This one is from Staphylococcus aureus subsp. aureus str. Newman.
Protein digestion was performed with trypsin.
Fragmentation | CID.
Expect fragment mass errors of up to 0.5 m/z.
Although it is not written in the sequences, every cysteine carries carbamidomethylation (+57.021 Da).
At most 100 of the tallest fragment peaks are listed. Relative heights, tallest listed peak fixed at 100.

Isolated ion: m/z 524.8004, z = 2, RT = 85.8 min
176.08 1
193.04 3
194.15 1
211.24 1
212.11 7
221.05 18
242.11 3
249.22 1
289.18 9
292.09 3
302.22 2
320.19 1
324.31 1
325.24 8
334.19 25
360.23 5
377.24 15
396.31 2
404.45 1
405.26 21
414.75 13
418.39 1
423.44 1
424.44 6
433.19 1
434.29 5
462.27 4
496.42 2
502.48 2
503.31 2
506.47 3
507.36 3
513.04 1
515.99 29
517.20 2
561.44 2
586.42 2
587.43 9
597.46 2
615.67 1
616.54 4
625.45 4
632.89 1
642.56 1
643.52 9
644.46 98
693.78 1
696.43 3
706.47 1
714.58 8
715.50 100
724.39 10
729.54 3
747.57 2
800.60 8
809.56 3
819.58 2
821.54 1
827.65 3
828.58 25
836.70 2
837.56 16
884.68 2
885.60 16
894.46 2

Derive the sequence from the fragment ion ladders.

Converting the precursor at m/z 524.8004 (2+) to neutral mass gives 1047.586 Da.

y series, read from the C-terminus, beginning at water plus a proton (19.018):
y? 212.11: +193.09 = an unresolved gap
y? 325.24: +113.13 = L/I
y? 424.44: +99.20 = V
y? 587.43: +162.99 = Y
y? 644.46: +57.03 = G
y? 715.50: +71.04 = A
y? 828.58: +113.08 = L/I
y? 885.60: +57.02 = G
Remainder from the last y ion to MH+: 162.99 = Y

b series, reading in from the N-terminus, initial value a proton (1.007):
b2 221.05: +220.04 = possibly G + Y
b3 334.19: +113.14 = L/I
b4 405.26: +71.07 = A
b5 462.27: +57.01 = G
b6 625.45: +163.18 = Y
b7 724.39: +98.94 = V
b8 837.56: +113.17 = L/I
b9 894.46: +56.90 = G
Delta mass, final b ion to full peptide (MH+ minus water): 136.12 = an unresolved gap

From these steps alone: YGLAGYVLG{136.12}. Read L as L or I.

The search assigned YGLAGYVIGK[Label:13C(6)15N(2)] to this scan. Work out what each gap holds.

- K[Label:13C(6)15N(2)]: calculated 136.109, observed 136.12
Its calculated mass is 1047.584 Da, and the precursor gives 1047.586.

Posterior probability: 99%
What each peak is: 715.50: y7, 644.46: y6, 515.99: parent-H2O^2+, 334.19: b3, 828.58: y8, 405.26: b4, 221.05: b2, 885.60: y9, 837.56: b8, 377.24: a4, 414.75: y8^2+, 724.39: b7, 587.43: y5, 325.24: y3, 212.11: y2, 424.44: y4, 434.29: a5, 462.27: b5, 625.45: b6, 696.43: a7, 809.56: a8, 894.46: b9